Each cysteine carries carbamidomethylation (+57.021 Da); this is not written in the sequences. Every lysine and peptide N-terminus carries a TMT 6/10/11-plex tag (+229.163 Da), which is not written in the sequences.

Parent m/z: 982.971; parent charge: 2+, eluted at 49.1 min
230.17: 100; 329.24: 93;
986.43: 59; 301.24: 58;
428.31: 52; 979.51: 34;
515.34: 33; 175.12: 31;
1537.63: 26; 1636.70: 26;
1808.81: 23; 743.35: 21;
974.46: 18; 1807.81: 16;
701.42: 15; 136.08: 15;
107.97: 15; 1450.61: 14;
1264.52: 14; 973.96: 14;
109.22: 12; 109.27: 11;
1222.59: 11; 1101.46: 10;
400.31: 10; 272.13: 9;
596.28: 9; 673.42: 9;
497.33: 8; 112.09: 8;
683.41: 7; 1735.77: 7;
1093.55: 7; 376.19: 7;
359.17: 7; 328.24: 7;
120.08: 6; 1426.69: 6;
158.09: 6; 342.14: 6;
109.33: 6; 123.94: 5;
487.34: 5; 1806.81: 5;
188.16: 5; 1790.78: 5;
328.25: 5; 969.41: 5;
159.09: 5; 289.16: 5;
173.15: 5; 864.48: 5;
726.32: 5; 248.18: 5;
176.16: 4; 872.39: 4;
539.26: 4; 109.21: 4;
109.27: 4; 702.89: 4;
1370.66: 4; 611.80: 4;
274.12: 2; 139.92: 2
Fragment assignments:
m/z 230.17: intact tag
m/z 329.24: b1
m/z 986.43: y8
m/z 301.24: a1
m/z 428.31: b2
m/z 979.51: b6
m/z 515.34: b3
m/z 175.12: y1
m/z 1537.63: y12
m/z 1636.70: y13
m/z 743.35: y6
m/z 974.46: parent-17^2+
m/z 701.42: b4
m/z 136.08: imm(Y)
m/z 1450.61: y11
m/z 1264.52: y10
m/z 973.96: parent-18^2+
m/z 1222.59: b8
m/z 1101.46: y9
m/z 400.31: a2
m/z 272.13: y2-17
m/z 596.28: y5
m/z 673.42: a4
m/z 497.33: b3-18
m/z 112.09: imm(R-17)
m/z 683.41: b4-18
m/z 1093.55: b7
m/z 376.19: y3
m/z 359.17: y3-17
m/z 120.08: imm(F)
m/z 1426.69: b10
m/z 158.09: y1-17
m/z 487.34: a3
m/z 969.41: y8-17
m/z 159.09: imm(W)
m/z 289.16: y2
m/z 864.48: b5
m/z 726.32: y6-17
m/z 872.39: y7
m/z 539.26: y4
m/z 274.12: internal-SW
Sequence: VVSWYDNEFGYSNR, 0.99
Modified residues: only the fixed ones
Elemental formula: C87[13C]4H126N21[15N]O27
Source protein: Glyceraldehyde-3-phosphate dehydrogenase (D7RF64)
Position in protein: 307-320
Order taken from the database: none

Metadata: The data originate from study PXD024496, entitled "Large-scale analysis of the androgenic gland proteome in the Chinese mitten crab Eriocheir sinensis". Source species: Eriocheir sinensis. Experimental condition: material: androgenic gland. Proteolysis was carried out with trypsin. Acquisition details: instrument Q Exactive HF, fragmentation HCD.